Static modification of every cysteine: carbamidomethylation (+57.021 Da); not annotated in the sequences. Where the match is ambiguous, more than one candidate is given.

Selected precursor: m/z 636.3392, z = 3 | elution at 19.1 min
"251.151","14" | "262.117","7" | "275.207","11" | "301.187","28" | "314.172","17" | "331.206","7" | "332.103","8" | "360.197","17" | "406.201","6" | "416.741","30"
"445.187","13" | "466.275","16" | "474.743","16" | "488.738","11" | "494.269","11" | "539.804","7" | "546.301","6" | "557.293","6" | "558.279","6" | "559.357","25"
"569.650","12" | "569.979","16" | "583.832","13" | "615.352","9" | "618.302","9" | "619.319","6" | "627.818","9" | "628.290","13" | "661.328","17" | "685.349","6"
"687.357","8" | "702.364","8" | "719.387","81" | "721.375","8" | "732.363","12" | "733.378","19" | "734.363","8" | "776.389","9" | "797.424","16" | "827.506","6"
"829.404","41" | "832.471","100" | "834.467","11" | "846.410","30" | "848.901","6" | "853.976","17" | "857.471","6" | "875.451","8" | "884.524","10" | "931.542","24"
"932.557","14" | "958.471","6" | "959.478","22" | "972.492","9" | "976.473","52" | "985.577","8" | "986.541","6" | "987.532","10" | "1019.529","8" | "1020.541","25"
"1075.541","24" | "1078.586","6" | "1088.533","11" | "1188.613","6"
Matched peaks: 275.207 -> y2 +KK, 559.357 -> y5 +GNI, 719.387 -> y6 +C, 360.197 -> y6^2, 832.471 -> y7 +L, 416.741 -> y7^2, 931.542 -> y8 +V, 466.275 -> y8^2, 539.804 -> y9^2 +F, 733.378 -> y13^2, 797.424 -> y14^2 +K, 853.976 -> y15^2 +L, 569.650 -> y15^3, 314.172 -> b3 +AEL, 557.293 -> b5 +KD, 685.349 -> b6 +Q, 829.404 -> b8 +SG, 976.473 -> b9 +F, 488.738 -> b9^2, 1075.541 -> b10 +V, 1188.613 -> b11 +L, 702.364 -> y6-NH3, 406.201 -> b8-H2O^2, 958.471 -> b9-H2O, 332.103 -> int(CGN), 445.187 -> int(LCGN), 569.979 -> y15^3 iso1
Candidates:
  AELKDQSGFVLCGNIKK (99%)
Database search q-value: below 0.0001; Protein: Adventurous-gliding motility protein Z (aglZ, Q1D823); Protein positions: 54-70; Protein's organism: Myxococcus xanthus; Neutral mass: 1905.996 Da

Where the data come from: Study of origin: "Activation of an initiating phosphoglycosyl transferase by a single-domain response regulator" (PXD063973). Organism: Myxococcus xanthus DK 1622. The sample: strain: DK1622 background; material: cells. Digestion was done with trypsin. The peptide ions were fragmented by HCD; the mass spectrometer was Orbitrap Exploris 480.